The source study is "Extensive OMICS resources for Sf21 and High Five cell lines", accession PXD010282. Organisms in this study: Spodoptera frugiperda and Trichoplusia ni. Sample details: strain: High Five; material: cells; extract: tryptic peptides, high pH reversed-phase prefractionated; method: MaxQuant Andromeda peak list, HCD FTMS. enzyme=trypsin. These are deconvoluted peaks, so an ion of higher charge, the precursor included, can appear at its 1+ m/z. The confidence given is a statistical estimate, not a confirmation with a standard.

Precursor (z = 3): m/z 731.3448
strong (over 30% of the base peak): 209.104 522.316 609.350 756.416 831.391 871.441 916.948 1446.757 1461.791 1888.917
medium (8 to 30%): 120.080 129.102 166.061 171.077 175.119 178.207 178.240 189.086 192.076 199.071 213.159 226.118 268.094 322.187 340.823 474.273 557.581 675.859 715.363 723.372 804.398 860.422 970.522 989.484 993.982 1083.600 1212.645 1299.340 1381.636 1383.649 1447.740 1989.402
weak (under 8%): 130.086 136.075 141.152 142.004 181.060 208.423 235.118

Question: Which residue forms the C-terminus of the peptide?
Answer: Arginine, symbol R.

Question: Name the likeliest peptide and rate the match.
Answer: ESSGPQC[+57.0215]PHELVDFSPLHR [near certain]

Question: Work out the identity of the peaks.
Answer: 175.119 (y1) | 522.316 (y4) | 609.350 (y5) | 756.416 (y6) | 871.441 (y7) | 970.522 (y8) | 1083.600 (y9) | 1212.645 (y10) | 1446.757 (y12) | 1888.917 (y16) | 715.363 (y12-NH3++) | 199.071 (b2-H2O) | 189.086 (a2) | 120.080 (immonium F)

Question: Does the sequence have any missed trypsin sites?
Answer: No missed cleavages.

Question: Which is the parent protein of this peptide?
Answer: Exocyst complex component (LOC113494726, A0A7E5VKY1, Trichoplusia ni), residues 234 to 252.

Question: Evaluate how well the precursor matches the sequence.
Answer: Since the calculated m/z is 731.3445, the error works out to +0.4 ppm.